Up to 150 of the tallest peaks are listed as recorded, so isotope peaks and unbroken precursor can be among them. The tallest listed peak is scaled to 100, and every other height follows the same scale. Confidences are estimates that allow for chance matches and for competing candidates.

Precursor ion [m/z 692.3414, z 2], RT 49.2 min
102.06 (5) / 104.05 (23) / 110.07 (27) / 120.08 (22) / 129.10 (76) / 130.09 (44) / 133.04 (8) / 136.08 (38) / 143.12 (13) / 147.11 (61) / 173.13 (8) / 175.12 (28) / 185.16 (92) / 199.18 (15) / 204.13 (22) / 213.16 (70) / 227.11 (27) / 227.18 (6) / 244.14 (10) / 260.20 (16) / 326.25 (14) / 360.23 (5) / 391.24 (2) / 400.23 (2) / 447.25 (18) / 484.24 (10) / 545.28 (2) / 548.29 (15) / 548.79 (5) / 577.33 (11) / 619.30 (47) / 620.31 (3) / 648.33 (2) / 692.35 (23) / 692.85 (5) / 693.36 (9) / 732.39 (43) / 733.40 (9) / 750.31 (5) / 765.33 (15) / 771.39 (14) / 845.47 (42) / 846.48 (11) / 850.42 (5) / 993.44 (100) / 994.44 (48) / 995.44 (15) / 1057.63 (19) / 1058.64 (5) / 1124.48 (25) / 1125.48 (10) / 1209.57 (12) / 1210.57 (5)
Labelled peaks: y1 +K (147.11), y2 +L (260.20), y3 +M (391.24), b2 +SR (244.14), b6 (765.33), b8 +ID (993.44), b9 +M (1124.48), y1-H2O (129.10), y1-NH3 (130.09), b2-NH3 (227.11), imm. M (104.05), imm. C(cam) (133.04), imm. Y (136.08), b8+i (994.44), b8+2i (995.44), b9+i (1125.48)
Proposed peptide: SRPYTC[+57.0215]IDMLK (confidence 99%)
PTMs: carbamidomethylation on C6; Theoretical neutral mass: 1382.6686 Da; Precursor error: -0.3 ppm; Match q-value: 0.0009; Source protein: Protein S-acyltransferase 10 (PAT10, Q7XA86); Location: 326-336; Taxon: Arabidopsis thaliana

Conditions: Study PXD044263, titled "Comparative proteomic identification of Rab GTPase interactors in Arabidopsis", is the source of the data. Organism of origin: Arabidopsis thaliana. Sample conditions: strain: Col-0; material: roots; treatment: naphthyl acetic acid; dose: 5 µM; time: 3 days after treatment (17 days growth); medium: 0.3x Murashige and Skoog, 1% sucrose, liquid; extract: anti-GFP co-immunoprecipitation of crosslinked microsomes. Proteins were cut into peptides with trypsin. The instrument in this experiment was Q Exactive.